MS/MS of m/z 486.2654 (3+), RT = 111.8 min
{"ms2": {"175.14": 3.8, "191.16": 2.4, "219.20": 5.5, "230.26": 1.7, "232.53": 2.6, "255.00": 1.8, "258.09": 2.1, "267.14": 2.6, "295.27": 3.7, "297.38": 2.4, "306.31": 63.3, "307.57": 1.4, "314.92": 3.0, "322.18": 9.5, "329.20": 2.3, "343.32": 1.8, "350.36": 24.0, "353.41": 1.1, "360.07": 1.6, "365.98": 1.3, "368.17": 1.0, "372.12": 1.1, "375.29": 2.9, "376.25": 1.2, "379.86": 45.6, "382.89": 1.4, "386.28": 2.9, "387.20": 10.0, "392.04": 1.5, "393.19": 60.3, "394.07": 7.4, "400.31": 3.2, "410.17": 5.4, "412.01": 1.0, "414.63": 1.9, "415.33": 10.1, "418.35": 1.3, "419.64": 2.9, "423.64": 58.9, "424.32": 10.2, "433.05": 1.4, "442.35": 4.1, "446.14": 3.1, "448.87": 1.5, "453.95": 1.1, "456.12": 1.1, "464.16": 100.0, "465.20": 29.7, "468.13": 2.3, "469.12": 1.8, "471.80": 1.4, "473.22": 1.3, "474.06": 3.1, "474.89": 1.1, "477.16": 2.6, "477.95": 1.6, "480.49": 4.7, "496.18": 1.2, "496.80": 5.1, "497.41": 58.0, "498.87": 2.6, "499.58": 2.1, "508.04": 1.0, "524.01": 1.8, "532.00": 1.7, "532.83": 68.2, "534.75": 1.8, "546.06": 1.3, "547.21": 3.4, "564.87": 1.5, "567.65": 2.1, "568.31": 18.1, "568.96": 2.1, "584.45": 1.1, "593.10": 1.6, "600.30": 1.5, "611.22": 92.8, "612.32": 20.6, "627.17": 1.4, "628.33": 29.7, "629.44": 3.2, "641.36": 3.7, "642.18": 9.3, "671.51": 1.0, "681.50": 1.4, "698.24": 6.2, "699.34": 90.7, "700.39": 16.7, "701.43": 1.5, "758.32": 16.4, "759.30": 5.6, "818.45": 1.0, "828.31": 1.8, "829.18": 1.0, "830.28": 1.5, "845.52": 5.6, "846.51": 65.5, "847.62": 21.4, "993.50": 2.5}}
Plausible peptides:
- [TMT6plex]-IVGEAFFAAM[Oxidation]R: 99%
Modifications: a TMT 6/10/11-plex tag on the N-terminus and oxidation on M10; Theoretical neutral mass: 1455.7747 Da; Mass error: -0.2 ppm; From protein: Phosphoglycerate dehydrogenase (PAPYR_6384, A0ABQ8UHT1); Residues: 238-248; Neutral mass: 1455.774 Da; Order not fixed by the main ion series: I1-V2, G3-E4
Assignments:
464.16 y4
611.22 y5
699.34 b5
532.83 b8^2+
846.51 b6
306.31 y5^2+
393.19 y3
423.64 b6^2+
497.41 b7^2+
379.86 y6^2+
465.20 y4 13C
628.33 b4
350.36 b5^2+
847.62 b6 13C
612.32 y5 13C
568.31 b9^2+
700.39 b5 13C
758.32 y6
415.33 y7^2+
322.18 y2
642.18 b10^2+
394.07 y3 13C
759.30 y6 13C
442.35 b2
175.14 y1
629.44 b4 13C
446.14 y4-H2O
232.53 y4^2+
993.50 b7

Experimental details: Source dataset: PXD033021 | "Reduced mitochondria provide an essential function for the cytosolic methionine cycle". The specimen is from Paratrimastix pyriformis. Conditions of this sample: material: cells; tmt channels: differential centrifugation subcellular fractions (LOPIT). The protease used was trypsin. Measured on Orbitrap Fusion (CID). Low-resolution MS/MS; allow 0.5 m/z on fragment masses.